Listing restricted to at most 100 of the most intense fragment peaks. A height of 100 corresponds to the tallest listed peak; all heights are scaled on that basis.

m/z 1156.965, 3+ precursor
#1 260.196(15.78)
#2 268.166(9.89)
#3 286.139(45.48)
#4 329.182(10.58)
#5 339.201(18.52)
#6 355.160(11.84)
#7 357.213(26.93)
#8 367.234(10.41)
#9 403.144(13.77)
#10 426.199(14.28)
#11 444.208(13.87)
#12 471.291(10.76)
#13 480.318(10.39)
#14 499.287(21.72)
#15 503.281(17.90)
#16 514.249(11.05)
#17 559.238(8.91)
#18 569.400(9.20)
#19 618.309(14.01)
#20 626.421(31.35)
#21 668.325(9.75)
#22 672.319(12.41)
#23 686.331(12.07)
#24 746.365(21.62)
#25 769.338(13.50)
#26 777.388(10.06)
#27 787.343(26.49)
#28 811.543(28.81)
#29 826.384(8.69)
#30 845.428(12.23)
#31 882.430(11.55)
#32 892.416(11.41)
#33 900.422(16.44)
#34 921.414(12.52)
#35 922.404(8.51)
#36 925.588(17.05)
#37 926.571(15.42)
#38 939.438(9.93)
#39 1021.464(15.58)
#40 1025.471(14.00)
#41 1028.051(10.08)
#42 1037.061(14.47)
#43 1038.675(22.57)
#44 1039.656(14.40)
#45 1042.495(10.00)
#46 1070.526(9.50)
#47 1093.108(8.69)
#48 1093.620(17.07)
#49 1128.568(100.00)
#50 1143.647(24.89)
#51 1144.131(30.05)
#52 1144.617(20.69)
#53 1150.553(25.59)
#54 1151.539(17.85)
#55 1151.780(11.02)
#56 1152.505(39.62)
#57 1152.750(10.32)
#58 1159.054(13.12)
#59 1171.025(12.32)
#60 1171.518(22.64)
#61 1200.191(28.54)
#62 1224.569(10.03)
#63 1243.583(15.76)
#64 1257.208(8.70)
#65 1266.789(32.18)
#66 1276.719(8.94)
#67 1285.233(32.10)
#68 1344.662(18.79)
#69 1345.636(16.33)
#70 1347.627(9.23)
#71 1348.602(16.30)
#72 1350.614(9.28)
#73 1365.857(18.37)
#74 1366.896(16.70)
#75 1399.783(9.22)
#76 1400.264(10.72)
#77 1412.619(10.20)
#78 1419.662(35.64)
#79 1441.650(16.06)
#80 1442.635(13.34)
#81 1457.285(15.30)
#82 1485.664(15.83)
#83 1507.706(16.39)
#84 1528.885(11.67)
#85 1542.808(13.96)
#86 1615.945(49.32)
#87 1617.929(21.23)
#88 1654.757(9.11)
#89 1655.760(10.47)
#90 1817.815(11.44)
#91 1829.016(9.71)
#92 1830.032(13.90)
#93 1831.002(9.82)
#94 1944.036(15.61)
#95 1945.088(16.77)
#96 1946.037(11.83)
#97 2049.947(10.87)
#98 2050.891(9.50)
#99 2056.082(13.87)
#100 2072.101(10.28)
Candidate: IDGVTADDIGIITIQDNVSYVDILNGKGPLVLK
Confidence: confident, 99%
Modified residues: none
Chemical formula: C155H258N38O51
Protein match: ATP-dependent RNA helicase DbpA (dbpA, A0ABN3ZFV8)
Residues: 430-462
Protein's organism: Bacillus atrophaeus
Measured neutral mass: 3467.873 Da
Residues whose order the peaks leave open: I1-G3, V4-D7, G10-I11, Q15-V18, D22-I23, G26-K27, P29-V31, L32-K33
Peak assignments: 260.196 is y2, 569.400 is y5, 626.421 is y6, 811.543 is y8, 925.588 is y9, 1038.675 is y10, 1266.789 is y12, 1365.857 is y13, 1528.885 is y14, 1615.945 is y15, 2072.101 is y19, 1093.108 is y20^2, 1143.647 is y21^2, 1200.191 is y22^2, 1285.233 is y24^2, 286.139 is b3, 672.319 is b7, 787.343 is b8, 900.422 is b9, 1070.526 is b11, 1028.051 is y19-NH3^2, 1276.719 is y24-NH3^2, 769.338 is b8-H2O, 882.430 is b9-H2O, 939.438 is b10-H2O, 268.166 is GPL internal, 329.182 is GVTA internal, 367.234 is GPLV internal, 403.144 is TADD internal

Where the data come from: Source species: Bacillus atrophaeus ATCC 9372. The sample: strain: ATCC 9372; material: spores; extract: SDS-PAGE single band, trypsin digest. Protease: trypsin. The mass spectrometer was Q Exactive HF.